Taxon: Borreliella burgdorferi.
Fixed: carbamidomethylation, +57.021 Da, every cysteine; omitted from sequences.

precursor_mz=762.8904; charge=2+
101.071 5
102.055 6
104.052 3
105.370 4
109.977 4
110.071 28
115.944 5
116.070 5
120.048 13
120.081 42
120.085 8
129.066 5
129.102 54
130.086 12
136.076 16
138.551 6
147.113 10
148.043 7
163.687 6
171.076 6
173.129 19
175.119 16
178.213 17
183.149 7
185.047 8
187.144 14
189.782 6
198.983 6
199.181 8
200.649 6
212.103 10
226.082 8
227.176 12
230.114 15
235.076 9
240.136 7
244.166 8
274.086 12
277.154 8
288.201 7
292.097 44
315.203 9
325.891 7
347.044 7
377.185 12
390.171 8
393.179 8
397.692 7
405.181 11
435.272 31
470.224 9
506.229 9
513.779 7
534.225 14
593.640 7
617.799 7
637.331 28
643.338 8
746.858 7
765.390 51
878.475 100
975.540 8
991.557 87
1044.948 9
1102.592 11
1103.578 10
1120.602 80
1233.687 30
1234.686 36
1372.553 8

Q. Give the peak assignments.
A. 175.119: y1 +R | 288.201: y2 +I | 435.272: y3 +F | 637.331: y5 +SD | 765.390: y6 +Q | 878.475: y7 +I | 991.557: y8 +I | 1120.602: y9 +E | 1233.687: y10 +L | 292.097: b3 +GSM[Oxidation] | 405.181: b4 +L | 534.225: b5 +E | 1102.592: y9-H2O | 1103.578: y9-NH3 | 274.086: b3-H2O | 470.224: b5-CH4SO | 377.185: a4 | 506.229: a5 | 199.181: internal II-CO | 227.176: internal II | 235.076: internal SM[Oxidation] | 390.171: internal M[Oxidation]LE | 101.071: immonium Q | 102.055: immonium E | 104.052: immonium M | 120.081: immonium F | 1234.686: y10 M+1

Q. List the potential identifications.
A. GSM[Oxidation]LEIIQSDFIR 99%

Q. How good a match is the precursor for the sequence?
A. With a calculated m/z of 762.8900, the error comes to +0.6 ppm.